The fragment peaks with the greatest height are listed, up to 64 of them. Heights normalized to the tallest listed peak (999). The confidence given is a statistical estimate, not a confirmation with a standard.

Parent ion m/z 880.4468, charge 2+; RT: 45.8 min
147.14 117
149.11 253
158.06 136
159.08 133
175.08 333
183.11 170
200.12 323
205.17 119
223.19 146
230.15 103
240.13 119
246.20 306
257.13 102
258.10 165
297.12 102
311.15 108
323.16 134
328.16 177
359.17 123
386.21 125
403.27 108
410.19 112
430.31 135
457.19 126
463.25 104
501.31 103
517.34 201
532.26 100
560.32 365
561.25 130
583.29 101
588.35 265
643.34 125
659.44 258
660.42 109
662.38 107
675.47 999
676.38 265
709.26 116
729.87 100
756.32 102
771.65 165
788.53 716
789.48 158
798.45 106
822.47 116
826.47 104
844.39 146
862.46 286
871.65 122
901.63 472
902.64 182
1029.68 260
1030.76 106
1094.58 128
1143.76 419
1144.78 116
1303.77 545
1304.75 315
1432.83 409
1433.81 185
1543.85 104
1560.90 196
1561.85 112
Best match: AQQEC(cam)NQLISASALAR 0.99
Mods: carbamidomethylation on C5
Formula: C71H122N24O26S
Source protein: Uncharacterized protein (Tb05.1P6.140, Q57ZS6)
Taxon: Trypanosoma brucei
Order not shown by the fragments: A1-Q2
Fragment annotation: 675.47 y7, 788.53 y8, 1303.77 y12, 901.63 y9, 1143.76 y11, 1432.83 y13, 175.08 y1, 200.12 b2, 1304.75 y12 isotope, 246.20 y2, 676.38 y7 isotope, 588.35 y6, 1029.68 y10, 517.34 y5, 1560.90 y14, 1433.81 y13 isotope, 902.64 y9 isotope, 328.16 b3, 183.11 b2-NH3, 789.48 y8 isotope, 430.31 y4, 457.19 b4, 359.17 y3, 871.65 precursor-H2O²⁺, 1144.78 y11 isotope, 1561.85 y14 isotope, 311.15 b3-NH3, 1030.76 y10 isotope, 1543.85 y14-NH3

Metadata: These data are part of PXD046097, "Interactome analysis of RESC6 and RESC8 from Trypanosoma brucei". Organism of origin: Trypanosoma brucei. Proteolytic enzyme: trypsin. Fragmentation was carried out by HCD, with Orbitrap Fusion Lumos as the instrument. MS2 resolution: low (0.5 m/z tolerance).